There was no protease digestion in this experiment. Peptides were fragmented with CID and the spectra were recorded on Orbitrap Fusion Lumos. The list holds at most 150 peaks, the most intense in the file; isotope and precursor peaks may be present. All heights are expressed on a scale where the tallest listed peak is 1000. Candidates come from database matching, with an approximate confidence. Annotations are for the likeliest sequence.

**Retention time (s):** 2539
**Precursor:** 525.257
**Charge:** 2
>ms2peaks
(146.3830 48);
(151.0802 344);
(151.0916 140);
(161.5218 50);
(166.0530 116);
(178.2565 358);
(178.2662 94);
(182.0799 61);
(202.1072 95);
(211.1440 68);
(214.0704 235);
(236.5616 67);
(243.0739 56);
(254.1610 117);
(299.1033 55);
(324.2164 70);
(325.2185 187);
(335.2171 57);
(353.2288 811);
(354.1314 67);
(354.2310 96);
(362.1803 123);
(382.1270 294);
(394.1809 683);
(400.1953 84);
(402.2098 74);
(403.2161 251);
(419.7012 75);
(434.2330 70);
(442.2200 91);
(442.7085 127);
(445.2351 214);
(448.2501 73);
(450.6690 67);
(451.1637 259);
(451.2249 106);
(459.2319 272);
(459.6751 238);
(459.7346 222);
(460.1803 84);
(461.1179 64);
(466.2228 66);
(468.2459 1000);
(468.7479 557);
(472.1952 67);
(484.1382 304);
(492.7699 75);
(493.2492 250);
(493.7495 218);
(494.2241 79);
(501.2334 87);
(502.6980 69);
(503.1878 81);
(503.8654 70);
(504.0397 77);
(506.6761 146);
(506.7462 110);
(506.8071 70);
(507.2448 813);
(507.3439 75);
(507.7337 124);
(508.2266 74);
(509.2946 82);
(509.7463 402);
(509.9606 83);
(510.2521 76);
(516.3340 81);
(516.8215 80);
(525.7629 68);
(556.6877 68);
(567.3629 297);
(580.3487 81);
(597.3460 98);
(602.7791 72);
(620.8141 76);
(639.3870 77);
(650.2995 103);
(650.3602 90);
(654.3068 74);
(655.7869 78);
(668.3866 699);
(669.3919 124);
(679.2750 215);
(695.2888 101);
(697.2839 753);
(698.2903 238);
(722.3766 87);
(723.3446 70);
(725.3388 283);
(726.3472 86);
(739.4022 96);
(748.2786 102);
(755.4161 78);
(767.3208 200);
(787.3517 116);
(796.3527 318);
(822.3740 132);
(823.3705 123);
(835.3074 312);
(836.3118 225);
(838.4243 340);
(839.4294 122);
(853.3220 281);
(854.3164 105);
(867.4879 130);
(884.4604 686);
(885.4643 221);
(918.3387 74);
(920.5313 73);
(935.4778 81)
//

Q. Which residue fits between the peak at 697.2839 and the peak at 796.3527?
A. That is a gap of 99.0688, so it matches valine (V) (residue mass 99.0684).

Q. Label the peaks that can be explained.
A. [(166.05, "y1"), (254.16, "b2"), (335.22, "b3-H2O"), (353.23, "b3"), (354.23, "b3 isotope"), (382.13, "y3"), (597.35, "b5"), (668.39, "b6"), (669.39, "b6 isotope"), (679.28, "y6-H2O"), (697.28, "y6"), (698.29, "y6 isotope"), (755.42, "b7"), (796.35, "y7"), (884.46, "b8"), (885.46, "b8 isotope")]

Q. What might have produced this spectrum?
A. {"RPVPFASEM(+15.99)": "99%"}
Probably mixed in: IPIANTEKY, charge 2, m/z 524.79; its peaks: y1 182.08, b2 211.14, y5 654.31, b7 739.40, y7 838.42, b8 867.49, y8 935.48